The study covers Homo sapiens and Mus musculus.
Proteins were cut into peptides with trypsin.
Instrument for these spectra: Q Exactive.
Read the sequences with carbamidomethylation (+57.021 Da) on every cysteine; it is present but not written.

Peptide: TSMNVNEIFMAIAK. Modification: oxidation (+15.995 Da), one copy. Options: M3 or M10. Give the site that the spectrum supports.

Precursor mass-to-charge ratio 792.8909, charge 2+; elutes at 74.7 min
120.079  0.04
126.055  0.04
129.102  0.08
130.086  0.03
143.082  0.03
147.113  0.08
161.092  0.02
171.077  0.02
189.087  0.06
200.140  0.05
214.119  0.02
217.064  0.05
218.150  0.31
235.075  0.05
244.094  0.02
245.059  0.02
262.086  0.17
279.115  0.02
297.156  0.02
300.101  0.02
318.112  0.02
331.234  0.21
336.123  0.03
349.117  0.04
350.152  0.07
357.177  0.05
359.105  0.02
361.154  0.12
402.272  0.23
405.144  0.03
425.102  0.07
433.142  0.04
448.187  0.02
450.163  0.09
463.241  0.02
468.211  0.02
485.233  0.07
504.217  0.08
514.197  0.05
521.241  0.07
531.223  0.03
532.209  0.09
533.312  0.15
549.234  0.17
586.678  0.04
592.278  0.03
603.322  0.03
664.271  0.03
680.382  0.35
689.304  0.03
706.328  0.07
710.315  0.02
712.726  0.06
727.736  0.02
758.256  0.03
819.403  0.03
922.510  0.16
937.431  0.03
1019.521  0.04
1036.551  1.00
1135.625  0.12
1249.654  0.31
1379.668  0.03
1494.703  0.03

The evidence from y6 at 680.382, y9 at 1036.551 and y11 at 1249.654 fits M3 and not M10. Result: site M3, TSM[+15.9949]NVNEIFMAIAK.

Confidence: very high, 99%
Fragment ions:
  147.113 y1
  218.150 y2
  331.234 y3
  402.272 y4
  533.312 y5
  680.382 y6
  922.510 y8
  1036.551 y9
  1135.625 y10
  1249.654 y11
  189.087 b2
  336.123 b3
  450.163 b4
  549.234 b5
  129.102 y1-H2O
  130.086 y1-NH3
  200.140 y2-H2O
  1019.521 y9-NH3
  1379.668 y12-NH3
  171.077 b2-H2O
  318.112 b3-H2O
  433.142 b4-NH3
  485.233 b5-CH4SO
  531.223 b5-H2O
  532.209 b5-NH3
  161.092 a2
  521.241 a5
  214.119 internal NV
  217.064 internal SM[+15.9949]-H2O
  235.075 internal SM[+15.9949]
  244.094 internal NE
  262.086 internal M[+15.9949]N
  279.115 internal FM
  349.117 internal SM[+15.9949]N
  350.152 internal FMA
  357.177 internal NEI
  361.154 internal M[+15.9949]NV
  448.187 internal SM[+15.9949]NV
  463.241 internal IFMA
  120.079 F immonium